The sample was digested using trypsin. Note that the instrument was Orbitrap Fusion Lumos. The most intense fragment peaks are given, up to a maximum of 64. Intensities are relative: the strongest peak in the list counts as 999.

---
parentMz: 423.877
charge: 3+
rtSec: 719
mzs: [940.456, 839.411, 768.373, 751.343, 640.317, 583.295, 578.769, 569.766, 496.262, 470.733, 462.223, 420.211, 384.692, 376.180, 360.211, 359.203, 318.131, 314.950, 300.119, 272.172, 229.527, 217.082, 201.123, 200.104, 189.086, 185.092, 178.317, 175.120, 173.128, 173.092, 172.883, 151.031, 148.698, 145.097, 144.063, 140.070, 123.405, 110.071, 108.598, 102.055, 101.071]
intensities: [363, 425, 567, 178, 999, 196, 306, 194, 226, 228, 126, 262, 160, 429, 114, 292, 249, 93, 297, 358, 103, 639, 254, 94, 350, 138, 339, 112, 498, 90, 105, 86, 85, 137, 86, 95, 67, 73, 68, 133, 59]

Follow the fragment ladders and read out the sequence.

The precursor at m/z 423.877, charge 3+, has a neutral mass of 1268.609 Da.

The y series goes from the C-terminus, and its starting value is water plus a proton (19.018):
y1 175.120: +156.102 = R
y2 272.172: +97.052 = P
y3 359.203: +87.031 = S
y4 496.262: +137.059 = H
y5 583.295: +87.033 = S
y6 640.317: +57.022 = G
y7 768.373: +128.056 = Q
y8 839.411: +71.038 = A
y9 940.456: +101.045 = T
Remaining mass between the last y ion and MH+: 329.16 = a gap that this step does not resolve

Result: <329.16>TAQGSHSPR, incomplete where a mass is shown.

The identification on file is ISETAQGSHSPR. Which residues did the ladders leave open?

329.16 = ISE (calculated 329.159)
Total: 1268.611 Da calculated, 1268.609 Da from the precursor.

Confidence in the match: 99%
Interpreted peaks: y1+ at 175.120, y2+ at 272.172, y3+ at 359.203, y4+ at 496.262, y5+ at 583.295, y6+ at 640.317, y7+ at 768.373, y7++ at 384.692, y8+ at 839.411, y8++ at 420.211, y9+ at 940.456, y9++ at 470.733, y11++ at 578.769, b2+ at 201.123, y7-NH3+ at 751.343, y7-NH3++ at 376.180, y9-NH3++ at 462.223, y11-H2O++ at 569.766, a2+ at 173.128, int TA-CO at 145.097, int TA at 173.092, int SP at 185.092, int SE-CO at 189.086, int AQ at 200.104, int SE at 217.082, int SET-H2O at 300.119, int SET at 318.131, immonium Q at 101.071, immonium E at 102.055, immonium H at 110.071